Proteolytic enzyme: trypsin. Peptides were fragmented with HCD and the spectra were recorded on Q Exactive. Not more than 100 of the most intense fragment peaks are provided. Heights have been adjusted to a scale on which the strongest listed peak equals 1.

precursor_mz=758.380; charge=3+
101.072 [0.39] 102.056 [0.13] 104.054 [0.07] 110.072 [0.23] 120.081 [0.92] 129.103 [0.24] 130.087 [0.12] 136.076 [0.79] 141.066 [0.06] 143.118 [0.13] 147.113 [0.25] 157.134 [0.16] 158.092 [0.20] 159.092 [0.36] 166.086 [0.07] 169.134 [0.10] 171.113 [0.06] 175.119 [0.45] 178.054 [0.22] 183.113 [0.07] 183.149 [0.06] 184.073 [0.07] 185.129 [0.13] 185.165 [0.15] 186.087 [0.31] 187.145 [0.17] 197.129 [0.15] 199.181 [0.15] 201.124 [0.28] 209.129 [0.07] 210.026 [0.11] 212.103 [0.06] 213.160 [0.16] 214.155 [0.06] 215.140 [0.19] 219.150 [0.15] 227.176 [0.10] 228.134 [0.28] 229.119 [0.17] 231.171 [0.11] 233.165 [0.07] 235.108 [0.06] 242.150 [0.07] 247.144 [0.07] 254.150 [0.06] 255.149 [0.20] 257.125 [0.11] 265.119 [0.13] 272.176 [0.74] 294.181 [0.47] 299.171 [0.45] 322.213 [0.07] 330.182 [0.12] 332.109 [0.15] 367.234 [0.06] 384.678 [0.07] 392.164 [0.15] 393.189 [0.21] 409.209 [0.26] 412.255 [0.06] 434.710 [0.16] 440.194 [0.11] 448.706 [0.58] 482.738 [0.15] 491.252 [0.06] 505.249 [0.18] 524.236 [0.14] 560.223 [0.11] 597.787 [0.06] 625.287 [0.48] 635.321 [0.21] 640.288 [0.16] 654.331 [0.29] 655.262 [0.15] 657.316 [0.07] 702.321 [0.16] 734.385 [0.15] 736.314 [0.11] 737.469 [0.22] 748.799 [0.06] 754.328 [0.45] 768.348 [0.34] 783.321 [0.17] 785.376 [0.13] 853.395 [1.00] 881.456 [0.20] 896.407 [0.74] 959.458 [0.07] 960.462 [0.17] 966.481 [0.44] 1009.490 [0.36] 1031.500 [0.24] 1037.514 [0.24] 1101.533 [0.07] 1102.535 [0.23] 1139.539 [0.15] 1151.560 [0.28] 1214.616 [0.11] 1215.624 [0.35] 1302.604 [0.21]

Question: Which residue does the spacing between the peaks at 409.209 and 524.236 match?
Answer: The interval measures 115.027 and matches aspartate (D), residue mass 115.027.

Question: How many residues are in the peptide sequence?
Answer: Peptide length = 20 residues.

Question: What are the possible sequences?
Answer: ISAHC[Carbamidomethyl]AQQLLNAIVETDDFK (prob. 99%)

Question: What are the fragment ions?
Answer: 853.395 is y7, 120.081 is imm. F, 896.407 is b8, 448.706 is b8++, 625.287 is y5, 294.181 is y2, 754.328 is y6, 299.171 is internal LNA, 966.481 is y8, 101.072 is imm. Q, 1009.490 is b9, 768.348 is b7, 186.087 is internal NA, 654.331 is b12++, 201.124 is b2, 228.134 is internal LN, 1151.560 is y10, 409.209 is y3, 147.113 is y1, 129.103 is y1-H2O, 1037.514 is y9, 110.072 is imm. H, 158.092 is internal NA-CO, 505.249 is b9++, 229.119 is internal VE, 640.288 is b6, 157.134 is internal AI-CO, 213.160 is internal IV, 332.109 is internal TDD, 185.165 is internal IV-CO, 199.181 is internal LL-CO, 524.236 is y4, 102.056 is imm. E, 185.129 is internal AI, 130.087 is y1-NH3, 736.314 is y6-H2O, 257.125 is internal QQ, 440.194 is b8-NH3++, 227.176 is internal LL, 242.150 is internal QL, 183.113 is b2-H2O, 384.678 is b7++, 254.150 is b3-H2O, 214.155 is internal QL-CO, 412.255 is internal LLNA
Probable second peptide in the scan: WILAASGLPWEDR (2+, m/z 757.40): 175.119 is y1, 702.321 is y5, 959.458 is y8, 1101.533 is y10, 1214.616 is y11